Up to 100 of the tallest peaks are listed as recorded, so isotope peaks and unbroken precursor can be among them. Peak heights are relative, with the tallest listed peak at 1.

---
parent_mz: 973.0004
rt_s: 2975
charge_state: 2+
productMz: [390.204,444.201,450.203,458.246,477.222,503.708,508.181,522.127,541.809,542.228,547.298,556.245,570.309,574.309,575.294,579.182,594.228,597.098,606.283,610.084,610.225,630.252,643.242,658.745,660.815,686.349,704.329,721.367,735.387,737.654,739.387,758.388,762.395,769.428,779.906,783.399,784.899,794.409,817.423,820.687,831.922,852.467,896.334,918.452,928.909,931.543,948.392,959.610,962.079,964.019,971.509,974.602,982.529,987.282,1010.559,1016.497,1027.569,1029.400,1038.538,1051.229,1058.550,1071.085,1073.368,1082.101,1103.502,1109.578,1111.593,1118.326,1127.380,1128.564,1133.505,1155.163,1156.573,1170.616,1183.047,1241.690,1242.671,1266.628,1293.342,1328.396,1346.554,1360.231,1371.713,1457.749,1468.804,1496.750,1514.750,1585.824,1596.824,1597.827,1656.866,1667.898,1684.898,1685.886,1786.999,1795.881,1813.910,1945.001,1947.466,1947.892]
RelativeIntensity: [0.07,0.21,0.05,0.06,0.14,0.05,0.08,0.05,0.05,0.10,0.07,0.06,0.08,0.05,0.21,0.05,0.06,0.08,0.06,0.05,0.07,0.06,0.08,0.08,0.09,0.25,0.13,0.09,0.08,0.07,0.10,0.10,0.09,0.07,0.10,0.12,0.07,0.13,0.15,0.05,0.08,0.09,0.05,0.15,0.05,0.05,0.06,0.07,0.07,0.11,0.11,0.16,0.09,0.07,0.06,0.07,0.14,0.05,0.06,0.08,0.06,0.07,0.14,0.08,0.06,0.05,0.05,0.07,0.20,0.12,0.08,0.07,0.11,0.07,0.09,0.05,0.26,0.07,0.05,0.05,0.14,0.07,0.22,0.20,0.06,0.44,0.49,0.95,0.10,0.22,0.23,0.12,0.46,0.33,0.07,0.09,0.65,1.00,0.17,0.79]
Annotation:
575.294  y6
704.329  y7
817.423  y8
1027.569  y10
1156.573  y11
1371.713  y13
686.349  y13²⁺
1468.804  y14
390.204  b3
477.222  b4
574.309  b5
918.452  b8
1128.564  b10
1241.690  b11
1457.749  b13
1514.750  b14
1585.824  b15
1684.898  b16
1813.910  b17
769.428  y15-H2O²⁺
1111.593  b10-NH3
1496.750  b14-H2O
784.899  b15-NH3²⁺
1667.898  b16-NH3
1795.881  b17-H2O
1656.866  a16
964.019  parent-H2O²⁺
1945.001  parent
1685.886  b16 M+1
Candidate sequences:
1. LEFSPSKEPILESGAVEL (prob. 99%)
Mods: none | Molecular formula: C88H141N19O30 | Mass error: -11.8 ppm | Bond coverage: 13 of 17 | From protein: Armadillo repeat-containing protein 8 (ARMC8, Q8IUR7) | Position in protein: 455-472

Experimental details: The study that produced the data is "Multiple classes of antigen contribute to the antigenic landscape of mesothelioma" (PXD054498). The sample originates from Homo sapiens. Recorded for this sample: material: pleural effusion cells; clinical group: epithelioid malignant pleural mesothelioma; extract: HLA class I peptides (W6/32 immunoprecipitation). Protease digestion: not performed. Mass spectrometer: Bruker Daltonics timsTOF series.